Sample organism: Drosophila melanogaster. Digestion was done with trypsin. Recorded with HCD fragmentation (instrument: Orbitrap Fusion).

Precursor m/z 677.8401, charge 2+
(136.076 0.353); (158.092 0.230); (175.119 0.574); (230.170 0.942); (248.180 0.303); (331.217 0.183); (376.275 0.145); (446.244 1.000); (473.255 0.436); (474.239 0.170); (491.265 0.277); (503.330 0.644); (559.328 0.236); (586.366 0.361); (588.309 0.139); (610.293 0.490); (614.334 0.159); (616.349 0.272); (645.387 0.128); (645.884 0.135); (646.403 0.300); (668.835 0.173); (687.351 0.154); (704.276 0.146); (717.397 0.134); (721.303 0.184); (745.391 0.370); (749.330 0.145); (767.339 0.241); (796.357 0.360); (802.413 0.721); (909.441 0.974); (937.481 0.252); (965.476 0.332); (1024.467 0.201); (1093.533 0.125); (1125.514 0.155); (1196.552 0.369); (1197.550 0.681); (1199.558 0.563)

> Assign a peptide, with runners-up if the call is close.
[TMT6plex]-TDIGEGYQSR [99%]

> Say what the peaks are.
immonium Y at 136.076, y1-NH3 at 158.092, y1 at 175.119, cleaved tag at 230.170, b1 at 331.217, b2 at 446.244, b3 at 559.328, y5 at 610.293, b4 at 616.349, precursor-H2O++ at 668.835, a5 at 717.397, b5 at 745.391, y7 at 796.357, b6 at 802.413, y8 at 909.441, a7 at 937.481, b7 at 965.476, y9 at 1024.467, b8 at 1093.533

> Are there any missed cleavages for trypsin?
Zero.

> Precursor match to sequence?
Theory gives m/z 677.8437; the error is then -5.2 ppm.